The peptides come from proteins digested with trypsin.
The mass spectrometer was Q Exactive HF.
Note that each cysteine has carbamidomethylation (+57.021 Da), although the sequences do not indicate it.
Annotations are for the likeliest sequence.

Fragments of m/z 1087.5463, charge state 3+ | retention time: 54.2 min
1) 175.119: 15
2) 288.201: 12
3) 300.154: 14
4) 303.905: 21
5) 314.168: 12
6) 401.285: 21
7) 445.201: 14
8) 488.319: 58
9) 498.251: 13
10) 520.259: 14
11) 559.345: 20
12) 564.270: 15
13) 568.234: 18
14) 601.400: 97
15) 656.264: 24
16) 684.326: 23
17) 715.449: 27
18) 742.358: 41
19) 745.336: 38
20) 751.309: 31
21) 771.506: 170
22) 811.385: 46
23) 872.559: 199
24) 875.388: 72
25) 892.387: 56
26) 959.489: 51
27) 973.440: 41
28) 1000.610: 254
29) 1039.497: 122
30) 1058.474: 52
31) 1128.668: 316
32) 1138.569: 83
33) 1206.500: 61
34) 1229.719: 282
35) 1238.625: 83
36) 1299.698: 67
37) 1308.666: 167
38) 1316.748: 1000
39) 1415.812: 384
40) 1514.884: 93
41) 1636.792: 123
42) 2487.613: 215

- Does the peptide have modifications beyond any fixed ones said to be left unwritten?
  No reportable modification.

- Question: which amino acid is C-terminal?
  R, arginine.

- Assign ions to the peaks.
  175.119: y1 +R
288.201: y2 +L
401.285: y3 +L
488.319: y4 +S
601.400: y5 +L
771.506: y7 +GI
872.559: y8 +T
1000.610: y9 +Q
1128.668: y10 +Q
1229.719: y11 +T
1316.748: y12 +S
1415.812: y13 +V
1514.884: y14 +V
314.168: b3 +LAE
745.336: b7
498.251: b5-H2O
445.201: internal STQQ

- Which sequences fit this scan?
  - LAETTDNFTSYSSNGSAVVSTQQTGILSLLR | 0.99

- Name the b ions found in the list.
  b3 and b7.